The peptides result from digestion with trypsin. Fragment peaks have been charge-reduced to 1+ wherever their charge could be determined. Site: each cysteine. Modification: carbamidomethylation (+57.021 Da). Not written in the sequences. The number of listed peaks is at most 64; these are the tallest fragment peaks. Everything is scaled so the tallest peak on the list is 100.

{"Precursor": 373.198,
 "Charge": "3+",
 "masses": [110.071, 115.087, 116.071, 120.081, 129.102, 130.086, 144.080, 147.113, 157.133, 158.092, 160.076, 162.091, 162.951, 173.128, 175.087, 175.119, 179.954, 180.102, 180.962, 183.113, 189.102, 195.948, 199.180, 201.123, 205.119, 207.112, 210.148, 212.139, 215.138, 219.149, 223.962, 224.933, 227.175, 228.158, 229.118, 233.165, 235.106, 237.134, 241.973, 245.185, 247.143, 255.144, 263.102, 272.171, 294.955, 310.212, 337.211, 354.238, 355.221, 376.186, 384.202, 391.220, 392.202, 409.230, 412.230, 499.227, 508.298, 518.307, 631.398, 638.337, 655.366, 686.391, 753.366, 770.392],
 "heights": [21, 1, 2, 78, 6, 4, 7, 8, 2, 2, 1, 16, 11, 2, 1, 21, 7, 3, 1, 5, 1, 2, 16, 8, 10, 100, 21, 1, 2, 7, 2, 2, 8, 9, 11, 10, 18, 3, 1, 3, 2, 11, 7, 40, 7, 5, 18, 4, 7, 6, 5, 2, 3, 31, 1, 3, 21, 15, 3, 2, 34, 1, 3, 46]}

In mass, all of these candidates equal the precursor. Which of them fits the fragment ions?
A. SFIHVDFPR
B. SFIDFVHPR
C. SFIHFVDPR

Selected: B, SFIDFVHPR.

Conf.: 99%
Peaks accounted for: imm(H) (110.07), imm(F) (120.08), y1-NH3 (158.09), y1 (175.12), internal-ID-CO (201.12), y3 2+ (205.12), a2 (207.11), internal-FV-CO (219.15), internal-ID (229.12), b2 (235.11), internal-VH (237.13), internal-FV (247.14), y2-NH3 (255.14), internal-DF (263.10), y2 (272.17), internal-FID (376.19), internal-FVH (384.20), y3-H2O (391.22), y3-NH3 (392.20), y3 (409.23), internal-DFVH (499.23), y4 (508.30), y5-NH3 (638.34), y5 (655.37), y6-NH3 (753.37), y6 (770.39)